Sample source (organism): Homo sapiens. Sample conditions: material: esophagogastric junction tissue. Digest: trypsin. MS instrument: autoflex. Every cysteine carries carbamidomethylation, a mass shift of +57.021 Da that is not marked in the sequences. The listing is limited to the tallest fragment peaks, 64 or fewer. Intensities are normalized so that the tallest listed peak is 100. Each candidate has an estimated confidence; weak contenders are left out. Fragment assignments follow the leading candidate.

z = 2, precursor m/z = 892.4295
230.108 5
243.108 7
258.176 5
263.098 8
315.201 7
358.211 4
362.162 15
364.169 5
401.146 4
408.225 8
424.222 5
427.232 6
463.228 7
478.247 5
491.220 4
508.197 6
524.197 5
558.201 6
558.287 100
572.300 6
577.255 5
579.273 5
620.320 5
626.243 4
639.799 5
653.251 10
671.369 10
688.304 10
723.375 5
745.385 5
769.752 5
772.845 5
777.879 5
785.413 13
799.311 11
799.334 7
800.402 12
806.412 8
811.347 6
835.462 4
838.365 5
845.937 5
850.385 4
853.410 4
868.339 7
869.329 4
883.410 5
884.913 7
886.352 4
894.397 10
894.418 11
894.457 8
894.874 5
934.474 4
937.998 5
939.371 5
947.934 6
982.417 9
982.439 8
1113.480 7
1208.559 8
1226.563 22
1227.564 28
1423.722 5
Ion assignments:
362.16	y3
558.29	y5
671.37	y6
785.41	y7
508.20	b5
886.35	b8
1113.48	b10
1226.56	b11
243.11	y2-H2O
653.25	b6-H2O
868.34	b8-H2O
869.33	b8-NH3
982.42	b9-NH3
1208.56	b11-H2O
883.41	precursor-H2O 2+
1227.56	b11 isotope
Best match: FSDASYQSINIPVTQN
How sure: fairly confident, 90%
PTMs: none
Formula: C78H118N20O28
Matched intensity: 47%
Protein: Complement C5 (C5, P01031)
Taxon: Homo sapiens
Order not fixed by the main ion series: F1-S5, Y6-S8, P12-V13, T14-N16